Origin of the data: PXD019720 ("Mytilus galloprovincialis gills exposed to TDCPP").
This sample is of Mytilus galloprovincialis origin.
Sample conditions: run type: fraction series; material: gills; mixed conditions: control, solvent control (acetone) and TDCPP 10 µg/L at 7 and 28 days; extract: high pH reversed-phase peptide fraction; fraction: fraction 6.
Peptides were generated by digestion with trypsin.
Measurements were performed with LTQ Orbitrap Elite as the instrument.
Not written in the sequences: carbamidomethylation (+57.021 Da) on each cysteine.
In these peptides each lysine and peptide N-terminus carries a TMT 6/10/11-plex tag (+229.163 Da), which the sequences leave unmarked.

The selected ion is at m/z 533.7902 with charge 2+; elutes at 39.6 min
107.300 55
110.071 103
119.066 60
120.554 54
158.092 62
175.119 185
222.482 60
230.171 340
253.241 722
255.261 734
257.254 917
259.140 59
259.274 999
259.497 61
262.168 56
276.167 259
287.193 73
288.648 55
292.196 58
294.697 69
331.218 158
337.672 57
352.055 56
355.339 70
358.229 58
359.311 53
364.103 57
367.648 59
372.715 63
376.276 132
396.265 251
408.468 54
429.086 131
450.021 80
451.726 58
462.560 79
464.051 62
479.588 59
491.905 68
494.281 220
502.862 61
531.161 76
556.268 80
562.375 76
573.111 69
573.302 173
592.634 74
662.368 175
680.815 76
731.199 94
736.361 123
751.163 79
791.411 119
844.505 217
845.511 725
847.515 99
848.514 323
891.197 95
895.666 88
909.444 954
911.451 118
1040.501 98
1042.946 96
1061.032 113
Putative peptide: TYPAETR
How sure: 90%
Elemental formula: C44[13C]4H76N11[15N]O15; Calculated monoisotopic mass: 1065.5658 Da; Bonds covered: 5 of 6; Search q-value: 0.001; Organism: Mytilus galloprovincialis; Precursor neutral mass: 1065.566 Da
Labelled peaks: y1-NH3 = 158.092, y1 = 175.119, whole tag = 230.171, y2-NH3 = 259.140, y2 = 276.167, b1 = 331.218, b2 = 494.281, y5-NH3 = 556.268, y5 = 573.302, b4 = 662.368, y6 = 736.361, b5 = 791.411